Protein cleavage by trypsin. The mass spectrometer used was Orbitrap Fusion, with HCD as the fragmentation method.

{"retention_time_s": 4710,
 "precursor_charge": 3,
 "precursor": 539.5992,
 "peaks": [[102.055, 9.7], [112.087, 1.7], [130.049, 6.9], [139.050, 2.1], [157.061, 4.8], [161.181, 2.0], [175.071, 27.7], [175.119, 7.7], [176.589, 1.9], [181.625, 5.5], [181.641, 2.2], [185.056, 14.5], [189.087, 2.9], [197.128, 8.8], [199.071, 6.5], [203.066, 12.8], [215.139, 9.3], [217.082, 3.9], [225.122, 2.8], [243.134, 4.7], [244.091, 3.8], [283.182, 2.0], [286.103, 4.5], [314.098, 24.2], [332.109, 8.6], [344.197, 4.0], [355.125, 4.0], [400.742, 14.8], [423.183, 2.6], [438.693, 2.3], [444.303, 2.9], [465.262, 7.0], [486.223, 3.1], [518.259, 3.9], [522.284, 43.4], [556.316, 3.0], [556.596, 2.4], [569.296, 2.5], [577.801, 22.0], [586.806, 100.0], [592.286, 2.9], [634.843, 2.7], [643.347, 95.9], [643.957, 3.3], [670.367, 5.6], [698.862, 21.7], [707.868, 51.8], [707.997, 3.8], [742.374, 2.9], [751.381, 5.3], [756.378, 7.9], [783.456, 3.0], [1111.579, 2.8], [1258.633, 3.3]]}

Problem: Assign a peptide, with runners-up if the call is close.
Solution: DSEIENELNELRR
Conf.: 99%

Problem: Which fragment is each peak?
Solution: 586.806 is y9 2+; 643.347 is y10 2+; 707.868 is y11 2+; 522.284 is y8 2+; 175.071 is a2; 314.098 is b3-H2O; 577.801 is y9-H2O 2+; 698.862 is y11-H2O 2+; 400.742 is y6 2+; 185.056 is b2-H2O; 203.066 is b2; 102.055 is immonium E; 215.139 is EI-CO internal; 332.109 is b3; 175.119 is y1; 465.262 is y7 2+; 199.071 is SE-H2O internal; 670.367 is y5-NH3; 751.381 is y12 2+; 243.134 is EI internal; 344.197 is y5 2+; 217.082 is SE internal; 244.091 is EN internal; 486.223 is EIEN internal; 556.316 is y4-NH3; 742.374 is y12-H2O 2+; 189.087 is SE-CO internal; 444.303 is y3; 225.122 is EI-H2O internal; 112.087 is immonium R-NH3